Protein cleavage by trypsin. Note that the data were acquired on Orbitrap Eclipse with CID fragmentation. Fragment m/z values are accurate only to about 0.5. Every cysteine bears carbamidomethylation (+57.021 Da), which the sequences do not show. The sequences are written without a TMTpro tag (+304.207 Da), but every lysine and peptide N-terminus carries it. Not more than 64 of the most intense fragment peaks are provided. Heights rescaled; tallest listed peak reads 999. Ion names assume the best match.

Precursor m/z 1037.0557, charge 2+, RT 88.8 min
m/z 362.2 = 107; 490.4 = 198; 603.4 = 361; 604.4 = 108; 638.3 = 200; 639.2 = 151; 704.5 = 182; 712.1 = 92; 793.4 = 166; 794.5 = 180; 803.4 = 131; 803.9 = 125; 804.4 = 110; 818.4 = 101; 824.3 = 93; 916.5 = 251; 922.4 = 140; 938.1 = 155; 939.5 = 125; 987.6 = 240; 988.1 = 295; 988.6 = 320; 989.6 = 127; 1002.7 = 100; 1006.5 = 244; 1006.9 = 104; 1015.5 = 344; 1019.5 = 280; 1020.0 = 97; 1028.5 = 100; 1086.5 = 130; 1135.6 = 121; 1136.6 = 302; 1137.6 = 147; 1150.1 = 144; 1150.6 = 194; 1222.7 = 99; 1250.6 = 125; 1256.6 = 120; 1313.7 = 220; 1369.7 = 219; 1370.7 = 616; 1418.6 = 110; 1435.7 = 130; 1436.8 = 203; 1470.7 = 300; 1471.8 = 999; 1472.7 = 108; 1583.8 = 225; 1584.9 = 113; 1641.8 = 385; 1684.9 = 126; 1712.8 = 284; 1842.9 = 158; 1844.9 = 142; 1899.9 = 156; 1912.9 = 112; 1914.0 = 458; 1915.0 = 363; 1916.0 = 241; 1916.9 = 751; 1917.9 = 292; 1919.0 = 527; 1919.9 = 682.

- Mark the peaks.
  y6 (638.3) | y8 (824.3) | y14 (1369.7) | y15 (1470.7) | y16 (1583.8) | b1 (362.2) | b3 (490.4) | b4 (603.4) | b5 (704.5) | b7 (818.4) | b9 (988.6) | b10 (1135.6) | b13 (1435.7) | b4 M+1 (604.4) | b9 M+1 (989.6) | y16 M+1 (1584.9)

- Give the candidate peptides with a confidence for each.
  #1 GAGITGGGLFNSVFTGTGR: secure, 99%

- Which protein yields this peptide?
  DUF124 domain-containing protein (KY5_2630, A0A291Q7X9), residues 127 to 145.

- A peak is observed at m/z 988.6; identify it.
  The ion at m/z 988.6 is b9, corresponding to the first 9 residues (GAGITGGGL), charge 1+.